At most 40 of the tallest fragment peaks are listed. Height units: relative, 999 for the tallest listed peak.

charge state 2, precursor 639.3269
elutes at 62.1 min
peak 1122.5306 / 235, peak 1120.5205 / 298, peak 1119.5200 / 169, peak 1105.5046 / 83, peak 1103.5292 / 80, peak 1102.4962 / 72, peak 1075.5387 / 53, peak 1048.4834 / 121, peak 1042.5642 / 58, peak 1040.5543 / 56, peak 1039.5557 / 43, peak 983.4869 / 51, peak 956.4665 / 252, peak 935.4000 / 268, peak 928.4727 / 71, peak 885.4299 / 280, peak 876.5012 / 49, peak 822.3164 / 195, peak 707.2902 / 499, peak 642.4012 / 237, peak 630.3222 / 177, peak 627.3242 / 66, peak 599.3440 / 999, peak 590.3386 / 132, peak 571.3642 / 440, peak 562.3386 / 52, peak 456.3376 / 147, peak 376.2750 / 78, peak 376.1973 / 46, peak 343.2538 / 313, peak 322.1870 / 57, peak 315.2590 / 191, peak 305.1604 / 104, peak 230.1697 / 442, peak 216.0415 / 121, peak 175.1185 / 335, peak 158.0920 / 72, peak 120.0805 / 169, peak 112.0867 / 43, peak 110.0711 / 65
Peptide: [TMT6plex]-LIDAY[Phospho]AFR [99%]
Precursor error: -2.1 ppm
From protein: Phosphorylase b kinase gamma catalytic chain, skeletal muscle/heart isoform (Phkg1, P07934)
Protein's organism: Mus musculus
Precursor neutral mass: 1276.639 Da
Residues whose order the peaks leave open: none
Ions assigned:
112.0867	immonium R-17
120.0805	immonium F
158.0920	y1-17
175.1185	y1
216.0415	immonium Y(ph)
230.1697	intact tag
305.1604	y2-17
315.2590	a1
322.1870	y2
343.2538	b1
376.1973	y3-17
456.3376	b2
571.3642	b3
590.3386	precursor-98^2
630.3222	precursor-18^2
642.4012	b4
707.2902	y5
822.3164	y6
885.4299	b5
928.4727	a6
935.4000	y7
956.4665	b6
1075.5387	a7
1103.5292	b7

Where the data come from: Organism: Mus musculus. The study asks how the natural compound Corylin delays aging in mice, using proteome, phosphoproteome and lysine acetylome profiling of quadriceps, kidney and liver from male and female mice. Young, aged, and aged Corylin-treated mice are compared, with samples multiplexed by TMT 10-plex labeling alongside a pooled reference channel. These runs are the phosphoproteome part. Sample conditions: strain: C57BL/6J; material: quadriceps muscle; extract: TiO2 phosphopeptide enrichment (acetyl-lysine flow-through); sex: female; mixed groups: young, aged, aged + Corylin, pooled reference. Proteins were cut into peptides with trypsin. The peptides were measured on Orbitrap Fusion Lumos.